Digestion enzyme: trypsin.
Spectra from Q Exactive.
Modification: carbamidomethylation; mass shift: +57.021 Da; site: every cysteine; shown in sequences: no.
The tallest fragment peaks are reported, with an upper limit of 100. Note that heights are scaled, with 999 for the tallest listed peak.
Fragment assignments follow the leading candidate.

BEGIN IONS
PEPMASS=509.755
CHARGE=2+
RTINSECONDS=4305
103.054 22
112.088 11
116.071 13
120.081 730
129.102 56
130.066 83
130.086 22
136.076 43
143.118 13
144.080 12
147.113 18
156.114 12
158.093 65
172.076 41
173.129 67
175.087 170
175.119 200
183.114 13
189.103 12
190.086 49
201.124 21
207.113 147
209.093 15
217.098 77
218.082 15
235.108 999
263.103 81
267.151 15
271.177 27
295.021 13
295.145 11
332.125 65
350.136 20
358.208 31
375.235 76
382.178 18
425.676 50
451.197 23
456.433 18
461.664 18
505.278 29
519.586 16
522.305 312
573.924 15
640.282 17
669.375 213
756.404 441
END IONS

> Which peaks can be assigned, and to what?
imm. R-NH3 at 112.088, imm. F at 120.081, y1-NH3 at 158.093, int. SL-CO at 173.129, y1 at 175.119, int. SL-H2O at 183.114, int. SL at 201.124, a2 at 235.108, b2 at 263.103, int. FF-CO at 267.151, y2-NH3 at 271.177, int. FF at 295.145, b3-H2O at 332.125, b3 at 350.136, y3-NH3 at 358.208, y3 at 375.235, int. FSF at 382.178, y4-NH3 at 505.278, y4 at 522.305, y5 at 669.375, y6 at 756.404

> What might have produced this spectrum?
DFSFFSLR, 99%

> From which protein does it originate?
DUF4912 domain-containing protein (HMPREF9195_01915, A0AA87NPT0, Treponema medium), residues 130 to 137.

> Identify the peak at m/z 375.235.
Ion y3 is the peak at m/z 375.235: the last 3 residues (SLR), charge 1+.

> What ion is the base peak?
m/z 235.108 is a2: the first 2 residues (DF), charge 1+, minus CO.